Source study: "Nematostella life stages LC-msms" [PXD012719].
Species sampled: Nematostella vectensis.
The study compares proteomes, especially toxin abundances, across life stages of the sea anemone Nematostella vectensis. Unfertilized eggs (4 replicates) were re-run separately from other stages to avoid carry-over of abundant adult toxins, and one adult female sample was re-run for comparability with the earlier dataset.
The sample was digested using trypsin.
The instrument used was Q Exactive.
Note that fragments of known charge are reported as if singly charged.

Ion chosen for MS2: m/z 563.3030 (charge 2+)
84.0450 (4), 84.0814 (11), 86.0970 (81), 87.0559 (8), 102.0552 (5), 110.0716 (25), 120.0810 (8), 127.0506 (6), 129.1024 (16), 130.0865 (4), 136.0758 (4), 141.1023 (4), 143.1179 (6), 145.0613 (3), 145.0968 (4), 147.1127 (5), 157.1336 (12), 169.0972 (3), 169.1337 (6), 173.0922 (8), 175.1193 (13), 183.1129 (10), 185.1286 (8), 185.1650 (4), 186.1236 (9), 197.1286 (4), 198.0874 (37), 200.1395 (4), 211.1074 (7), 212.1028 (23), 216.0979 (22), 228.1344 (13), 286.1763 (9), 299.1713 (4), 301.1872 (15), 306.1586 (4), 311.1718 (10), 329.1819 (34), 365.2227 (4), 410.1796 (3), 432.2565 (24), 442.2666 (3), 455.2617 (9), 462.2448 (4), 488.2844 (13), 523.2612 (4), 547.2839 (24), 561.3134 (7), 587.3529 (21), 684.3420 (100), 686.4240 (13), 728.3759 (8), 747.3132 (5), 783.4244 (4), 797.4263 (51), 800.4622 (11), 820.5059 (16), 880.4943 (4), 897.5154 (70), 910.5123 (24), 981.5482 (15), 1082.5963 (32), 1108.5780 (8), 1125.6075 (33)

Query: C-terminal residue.
R (arginine).

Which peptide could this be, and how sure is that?
1. [+43.0058]-TALIHDGLSR (prob. 85%)

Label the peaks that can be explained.
y1 at 175.1193, y4 at 432.2565, y5 at 547.2839, y6 at 684.3420, y7 at 797.4263, y8 at 910.5123, y9 at 981.5482, b1 at 145.0613, b2 at 216.0979, b3 at 329.1819, b4 at 442.2666, b2-H2O at 198.0874, b3-H2O at 311.1718, b5-H2O at 561.3134, a3 at 301.1872, parent at 1125.6075, int. AL-CO at 157.1336, int. AL at 185.1286, immonium L/I at 86.0970, immonium H at 110.0716